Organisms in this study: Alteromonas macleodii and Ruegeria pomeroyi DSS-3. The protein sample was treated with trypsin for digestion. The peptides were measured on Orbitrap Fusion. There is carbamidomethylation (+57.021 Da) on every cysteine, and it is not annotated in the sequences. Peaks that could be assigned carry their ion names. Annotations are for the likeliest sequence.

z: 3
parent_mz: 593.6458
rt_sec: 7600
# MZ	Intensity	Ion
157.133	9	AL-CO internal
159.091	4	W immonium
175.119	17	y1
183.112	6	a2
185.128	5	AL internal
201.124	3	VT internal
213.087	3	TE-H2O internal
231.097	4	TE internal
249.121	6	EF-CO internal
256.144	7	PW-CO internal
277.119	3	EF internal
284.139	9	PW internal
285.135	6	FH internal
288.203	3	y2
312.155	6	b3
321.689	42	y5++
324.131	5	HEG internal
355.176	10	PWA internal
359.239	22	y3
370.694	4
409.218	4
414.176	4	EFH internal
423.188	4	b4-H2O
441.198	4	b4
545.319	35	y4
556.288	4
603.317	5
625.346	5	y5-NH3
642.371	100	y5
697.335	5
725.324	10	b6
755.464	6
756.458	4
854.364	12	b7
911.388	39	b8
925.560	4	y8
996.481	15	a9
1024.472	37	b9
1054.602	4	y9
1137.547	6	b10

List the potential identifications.
#1 (pyro)-QVTEFHEGILPWALR, high

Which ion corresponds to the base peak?
Assignment for m/z 642.371: y5, i.e. the last 5 residues (PWALR), charge 1+.

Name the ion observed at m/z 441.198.
The m/z 441.198 peak is b4, meaning the first 4 residues (QVTE), charge 1+.

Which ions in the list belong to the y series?
y1, y2, y3, y4, y5, y8 and y9.

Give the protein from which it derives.
Cobaltochelatase subunit CobS (SPO2853, Q5LPJ5, Ruegeria pomeroyi), residues 119 to 133.